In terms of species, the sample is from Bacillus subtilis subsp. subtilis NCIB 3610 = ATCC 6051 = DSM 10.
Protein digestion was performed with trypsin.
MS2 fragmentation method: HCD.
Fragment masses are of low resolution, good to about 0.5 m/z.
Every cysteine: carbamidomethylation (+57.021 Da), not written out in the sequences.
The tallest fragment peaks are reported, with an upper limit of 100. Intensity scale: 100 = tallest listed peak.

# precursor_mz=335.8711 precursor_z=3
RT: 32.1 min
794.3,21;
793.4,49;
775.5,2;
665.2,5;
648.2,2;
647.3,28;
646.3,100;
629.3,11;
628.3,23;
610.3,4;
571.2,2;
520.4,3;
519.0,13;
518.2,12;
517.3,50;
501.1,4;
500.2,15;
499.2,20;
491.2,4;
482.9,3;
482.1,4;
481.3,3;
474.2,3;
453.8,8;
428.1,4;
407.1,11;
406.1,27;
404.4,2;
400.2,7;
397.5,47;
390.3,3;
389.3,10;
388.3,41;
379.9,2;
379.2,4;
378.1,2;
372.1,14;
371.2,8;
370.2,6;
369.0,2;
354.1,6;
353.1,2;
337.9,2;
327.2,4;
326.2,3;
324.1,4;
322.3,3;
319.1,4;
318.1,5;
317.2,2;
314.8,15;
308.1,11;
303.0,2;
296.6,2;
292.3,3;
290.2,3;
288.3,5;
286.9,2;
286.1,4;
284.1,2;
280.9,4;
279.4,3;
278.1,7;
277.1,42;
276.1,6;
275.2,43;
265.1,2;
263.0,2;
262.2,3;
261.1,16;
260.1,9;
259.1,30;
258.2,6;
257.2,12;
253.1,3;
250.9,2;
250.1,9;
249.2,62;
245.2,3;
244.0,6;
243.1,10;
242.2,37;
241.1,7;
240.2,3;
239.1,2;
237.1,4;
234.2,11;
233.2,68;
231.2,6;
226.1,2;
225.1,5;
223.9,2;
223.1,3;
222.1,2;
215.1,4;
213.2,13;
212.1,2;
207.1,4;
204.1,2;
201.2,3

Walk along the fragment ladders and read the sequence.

The precursor, m/z 335.8711 with charge state 3+, has neutral mass 1004.591 Da.

y fragments, read from the C-terminus, starting with one water and one proton (19.018):
y2 275.2: +256.2 = maybe K/Q + K/Q
y3 388.3: +113.1 = L/I
y4 517.3: +129.0 = E
y5 646.3: +129.0 = E
y6 793.4: +147.1 = F
Remaining mass between the last y ion and MH+: 212.2 = possibly D + P, or L/I + V

What the steps support is {212.2}FEEL{256.2}; they leave the rest open. Mass does not tell L from I, so L stands for either.

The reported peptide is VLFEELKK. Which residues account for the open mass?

VL weighs 212.152, for the gap of 212.2.
KK weighs 256.190, for the gap of 256.2.
Whole peptide: calculated 1004.591 Da, measured 1004.591.

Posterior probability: 99%
Peak assignments: b2+ at 213.2, y2-H2O+ at 257.2, y4++ at 259.1, y2+ at 275.2, y5-H2O++ at 314.8, y3+ at 388.3, y3+ isotope at 389.3, y6++ at 397.5, y7++ at 453.8, y4+ at 517.3, y4+ isotope at 518.2, y5-H2O+ at 628.3, y5-H2O+ isotope at 629.3, y5+ at 646.3, y5+ isotope at 647.3, y6+ at 793.4, y6+ isotope at 794.3